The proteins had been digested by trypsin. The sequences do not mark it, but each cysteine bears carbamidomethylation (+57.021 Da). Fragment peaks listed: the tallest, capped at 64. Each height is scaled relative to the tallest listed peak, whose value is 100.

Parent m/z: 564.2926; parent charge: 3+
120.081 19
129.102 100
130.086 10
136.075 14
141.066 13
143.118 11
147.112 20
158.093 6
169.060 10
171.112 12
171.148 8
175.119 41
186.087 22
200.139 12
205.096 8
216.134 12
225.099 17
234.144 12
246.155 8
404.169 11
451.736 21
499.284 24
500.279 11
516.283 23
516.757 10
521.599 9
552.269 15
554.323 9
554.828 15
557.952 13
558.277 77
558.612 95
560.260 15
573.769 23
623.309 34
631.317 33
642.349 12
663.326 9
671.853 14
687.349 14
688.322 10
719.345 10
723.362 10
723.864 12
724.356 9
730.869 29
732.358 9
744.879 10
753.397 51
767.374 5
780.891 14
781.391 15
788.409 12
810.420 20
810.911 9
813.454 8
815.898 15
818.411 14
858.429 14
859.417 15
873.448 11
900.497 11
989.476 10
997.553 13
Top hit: ANYDRVVNKDNNLR
Certainty: 99%
Lower-ranked matches: none found
Elemental formula: C70H115N25O24; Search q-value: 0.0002
Fragment ions:
136.075,Imm-Y
158.093,a2
169.060,b2-NH3
175.119,y1
186.087,b2
516.283,y4
558.612,p-NH3^3+
631.317,y5
671.853,y11^2+
719.345,b6
744.879,y12-NH3^2+
753.397,y12^2+
810.420,y13^2+
818.411,b7
873.448,y7